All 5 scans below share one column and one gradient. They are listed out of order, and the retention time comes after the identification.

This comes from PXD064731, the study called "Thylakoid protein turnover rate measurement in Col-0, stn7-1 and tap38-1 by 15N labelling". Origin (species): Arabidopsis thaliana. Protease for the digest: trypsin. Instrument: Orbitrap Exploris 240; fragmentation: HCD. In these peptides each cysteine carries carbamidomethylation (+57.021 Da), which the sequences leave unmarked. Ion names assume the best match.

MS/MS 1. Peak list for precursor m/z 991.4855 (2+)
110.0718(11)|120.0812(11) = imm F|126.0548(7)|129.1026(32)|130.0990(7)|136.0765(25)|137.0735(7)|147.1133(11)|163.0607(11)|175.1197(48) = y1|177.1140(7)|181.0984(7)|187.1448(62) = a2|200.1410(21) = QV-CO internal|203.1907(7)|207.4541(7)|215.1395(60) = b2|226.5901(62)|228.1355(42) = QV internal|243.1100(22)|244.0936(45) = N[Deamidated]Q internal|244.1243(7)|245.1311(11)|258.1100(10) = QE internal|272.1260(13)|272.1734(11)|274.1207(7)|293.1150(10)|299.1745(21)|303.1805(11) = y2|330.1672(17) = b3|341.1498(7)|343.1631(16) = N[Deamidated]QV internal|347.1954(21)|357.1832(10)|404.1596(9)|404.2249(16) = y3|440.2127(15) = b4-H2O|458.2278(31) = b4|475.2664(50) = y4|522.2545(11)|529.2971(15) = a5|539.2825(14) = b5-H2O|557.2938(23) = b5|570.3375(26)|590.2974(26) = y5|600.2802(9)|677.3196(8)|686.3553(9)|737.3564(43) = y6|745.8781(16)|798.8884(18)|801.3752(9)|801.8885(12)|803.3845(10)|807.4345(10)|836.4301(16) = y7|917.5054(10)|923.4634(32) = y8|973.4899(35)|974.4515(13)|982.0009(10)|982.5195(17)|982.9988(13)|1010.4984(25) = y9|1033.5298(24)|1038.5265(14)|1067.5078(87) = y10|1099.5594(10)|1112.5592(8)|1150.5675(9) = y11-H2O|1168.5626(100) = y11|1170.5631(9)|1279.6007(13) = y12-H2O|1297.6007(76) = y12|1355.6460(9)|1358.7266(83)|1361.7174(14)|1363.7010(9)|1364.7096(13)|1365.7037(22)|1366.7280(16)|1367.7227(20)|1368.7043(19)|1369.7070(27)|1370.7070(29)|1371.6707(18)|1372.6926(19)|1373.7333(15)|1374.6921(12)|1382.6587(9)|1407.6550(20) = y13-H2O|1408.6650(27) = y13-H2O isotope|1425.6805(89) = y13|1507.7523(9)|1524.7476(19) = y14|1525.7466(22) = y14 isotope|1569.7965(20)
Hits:
1. TIN[Deamidated]QVQETGSSVFDATQR (prob. 98%)
Recorded at 41.8 min

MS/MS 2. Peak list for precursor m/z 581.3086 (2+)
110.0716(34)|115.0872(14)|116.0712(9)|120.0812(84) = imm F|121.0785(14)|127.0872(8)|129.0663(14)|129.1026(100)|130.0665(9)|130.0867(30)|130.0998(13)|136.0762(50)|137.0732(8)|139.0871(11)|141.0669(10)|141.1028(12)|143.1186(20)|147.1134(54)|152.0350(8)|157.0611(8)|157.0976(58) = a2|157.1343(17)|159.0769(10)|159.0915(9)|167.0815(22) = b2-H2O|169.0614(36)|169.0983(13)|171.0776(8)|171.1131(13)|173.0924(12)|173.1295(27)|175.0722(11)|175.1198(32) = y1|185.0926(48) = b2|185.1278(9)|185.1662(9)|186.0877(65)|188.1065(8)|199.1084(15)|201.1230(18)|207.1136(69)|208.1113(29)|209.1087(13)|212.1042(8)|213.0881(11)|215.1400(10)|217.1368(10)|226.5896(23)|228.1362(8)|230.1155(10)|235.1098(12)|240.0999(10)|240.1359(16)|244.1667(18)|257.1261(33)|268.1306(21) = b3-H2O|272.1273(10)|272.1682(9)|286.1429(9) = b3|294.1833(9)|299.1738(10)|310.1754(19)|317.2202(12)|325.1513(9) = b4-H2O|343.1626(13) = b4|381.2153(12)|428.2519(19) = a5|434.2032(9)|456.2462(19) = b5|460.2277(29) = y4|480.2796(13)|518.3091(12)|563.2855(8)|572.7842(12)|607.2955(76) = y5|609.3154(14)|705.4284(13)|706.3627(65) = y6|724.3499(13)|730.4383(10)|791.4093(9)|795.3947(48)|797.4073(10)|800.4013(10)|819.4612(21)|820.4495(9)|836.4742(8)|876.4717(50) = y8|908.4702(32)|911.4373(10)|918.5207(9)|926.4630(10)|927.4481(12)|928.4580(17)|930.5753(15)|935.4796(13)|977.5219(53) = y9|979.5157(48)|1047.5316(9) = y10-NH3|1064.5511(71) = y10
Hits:
1. PSTGLVFGNNR (prob. 99%)
Recorded at 28.9 min

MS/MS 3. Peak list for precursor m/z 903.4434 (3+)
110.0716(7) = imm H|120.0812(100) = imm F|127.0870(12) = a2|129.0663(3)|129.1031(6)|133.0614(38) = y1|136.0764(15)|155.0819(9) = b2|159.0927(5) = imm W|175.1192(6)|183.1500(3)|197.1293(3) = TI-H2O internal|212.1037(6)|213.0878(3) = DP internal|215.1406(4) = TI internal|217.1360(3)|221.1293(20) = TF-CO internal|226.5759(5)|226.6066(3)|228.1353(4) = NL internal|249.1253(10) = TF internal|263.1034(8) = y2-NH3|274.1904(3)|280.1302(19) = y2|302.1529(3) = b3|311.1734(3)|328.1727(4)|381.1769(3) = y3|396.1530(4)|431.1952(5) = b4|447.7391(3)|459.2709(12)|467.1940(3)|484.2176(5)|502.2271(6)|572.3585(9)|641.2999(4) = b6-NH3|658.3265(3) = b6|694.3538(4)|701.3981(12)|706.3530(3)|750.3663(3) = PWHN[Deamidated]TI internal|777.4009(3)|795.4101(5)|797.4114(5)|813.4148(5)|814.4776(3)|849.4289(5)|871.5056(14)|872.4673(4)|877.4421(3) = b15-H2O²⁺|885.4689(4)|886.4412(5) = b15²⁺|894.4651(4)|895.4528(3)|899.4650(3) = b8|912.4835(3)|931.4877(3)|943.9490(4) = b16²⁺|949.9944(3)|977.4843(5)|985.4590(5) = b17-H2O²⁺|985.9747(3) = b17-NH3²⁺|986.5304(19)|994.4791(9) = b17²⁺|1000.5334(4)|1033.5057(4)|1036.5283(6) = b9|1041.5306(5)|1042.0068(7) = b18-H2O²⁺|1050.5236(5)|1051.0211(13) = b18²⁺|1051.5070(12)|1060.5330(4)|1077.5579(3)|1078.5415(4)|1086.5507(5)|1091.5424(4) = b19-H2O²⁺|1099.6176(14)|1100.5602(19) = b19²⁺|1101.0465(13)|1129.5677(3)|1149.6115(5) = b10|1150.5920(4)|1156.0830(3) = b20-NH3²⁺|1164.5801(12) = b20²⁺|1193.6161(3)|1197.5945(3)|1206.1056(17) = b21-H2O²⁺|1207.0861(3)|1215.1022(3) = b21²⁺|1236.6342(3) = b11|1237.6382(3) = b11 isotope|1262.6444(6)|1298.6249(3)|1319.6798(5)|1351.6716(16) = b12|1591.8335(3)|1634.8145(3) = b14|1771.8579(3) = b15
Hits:
1. GPFENLLQHLSDPWHN[Deamidated]TIVQTFN (prob. 98%)
Recorded at 95.1 min

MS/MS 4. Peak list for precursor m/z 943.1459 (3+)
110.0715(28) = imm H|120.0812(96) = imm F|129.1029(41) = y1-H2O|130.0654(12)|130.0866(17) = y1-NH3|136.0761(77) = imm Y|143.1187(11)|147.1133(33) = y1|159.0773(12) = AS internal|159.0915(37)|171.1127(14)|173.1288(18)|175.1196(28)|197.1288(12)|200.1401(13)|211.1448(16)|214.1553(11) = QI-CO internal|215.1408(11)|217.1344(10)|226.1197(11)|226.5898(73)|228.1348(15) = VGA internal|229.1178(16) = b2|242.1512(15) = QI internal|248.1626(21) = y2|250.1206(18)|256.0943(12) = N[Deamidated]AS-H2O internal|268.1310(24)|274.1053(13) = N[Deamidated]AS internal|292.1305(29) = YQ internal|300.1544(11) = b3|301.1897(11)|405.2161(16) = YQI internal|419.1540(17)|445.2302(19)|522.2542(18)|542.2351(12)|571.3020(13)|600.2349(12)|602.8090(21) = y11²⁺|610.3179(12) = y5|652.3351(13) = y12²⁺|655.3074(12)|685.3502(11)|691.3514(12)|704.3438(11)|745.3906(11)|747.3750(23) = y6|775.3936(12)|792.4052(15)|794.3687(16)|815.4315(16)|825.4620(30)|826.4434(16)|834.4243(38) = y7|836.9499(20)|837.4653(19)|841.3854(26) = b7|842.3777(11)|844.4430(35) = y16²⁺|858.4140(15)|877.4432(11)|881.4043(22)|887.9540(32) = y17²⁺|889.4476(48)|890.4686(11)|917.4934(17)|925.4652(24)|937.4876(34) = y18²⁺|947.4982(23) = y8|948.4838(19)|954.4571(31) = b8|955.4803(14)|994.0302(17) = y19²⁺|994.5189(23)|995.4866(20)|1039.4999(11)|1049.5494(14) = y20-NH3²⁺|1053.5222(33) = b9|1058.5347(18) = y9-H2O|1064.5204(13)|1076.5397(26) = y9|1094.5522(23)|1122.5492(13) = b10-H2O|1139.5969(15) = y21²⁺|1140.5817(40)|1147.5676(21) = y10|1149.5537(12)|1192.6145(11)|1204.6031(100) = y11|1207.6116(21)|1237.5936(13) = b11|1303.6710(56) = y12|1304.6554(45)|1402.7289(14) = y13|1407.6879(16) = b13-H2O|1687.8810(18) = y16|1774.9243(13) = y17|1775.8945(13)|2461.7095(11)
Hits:
1. LN[Deamidated]ASYYQIVSPSTVVGAEISHNFTTK (prob. 95%)
Recorded at 69.7 min

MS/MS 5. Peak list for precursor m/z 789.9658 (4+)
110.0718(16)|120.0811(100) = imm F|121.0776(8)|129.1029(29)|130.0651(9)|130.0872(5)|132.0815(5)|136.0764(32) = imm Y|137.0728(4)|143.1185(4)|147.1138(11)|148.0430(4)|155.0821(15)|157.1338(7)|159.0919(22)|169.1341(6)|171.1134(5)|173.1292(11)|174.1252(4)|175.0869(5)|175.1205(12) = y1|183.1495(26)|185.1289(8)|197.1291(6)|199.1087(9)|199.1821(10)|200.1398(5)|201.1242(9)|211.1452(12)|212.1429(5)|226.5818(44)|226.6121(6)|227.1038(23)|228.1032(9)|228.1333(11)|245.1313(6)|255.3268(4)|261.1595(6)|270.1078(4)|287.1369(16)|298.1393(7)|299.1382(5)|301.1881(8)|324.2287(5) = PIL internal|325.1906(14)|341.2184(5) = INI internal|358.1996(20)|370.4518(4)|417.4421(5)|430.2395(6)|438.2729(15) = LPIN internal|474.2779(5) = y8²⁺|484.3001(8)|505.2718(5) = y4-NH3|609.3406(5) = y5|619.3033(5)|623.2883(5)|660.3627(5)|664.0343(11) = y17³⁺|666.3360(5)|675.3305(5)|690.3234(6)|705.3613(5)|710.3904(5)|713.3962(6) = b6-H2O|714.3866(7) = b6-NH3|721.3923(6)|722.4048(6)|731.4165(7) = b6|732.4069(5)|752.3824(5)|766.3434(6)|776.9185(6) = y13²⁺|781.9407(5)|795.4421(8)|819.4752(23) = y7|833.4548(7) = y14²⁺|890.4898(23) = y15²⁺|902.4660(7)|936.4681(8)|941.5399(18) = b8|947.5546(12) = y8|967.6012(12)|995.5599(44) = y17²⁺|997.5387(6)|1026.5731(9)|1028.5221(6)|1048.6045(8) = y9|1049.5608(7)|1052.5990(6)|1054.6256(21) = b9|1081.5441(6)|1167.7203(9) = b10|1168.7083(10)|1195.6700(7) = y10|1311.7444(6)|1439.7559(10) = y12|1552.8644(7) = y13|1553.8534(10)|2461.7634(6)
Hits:
1. KYIQPTPILLPINILEDFTKPLSLSFR (prob. 99%)
Recorded at 97.9 min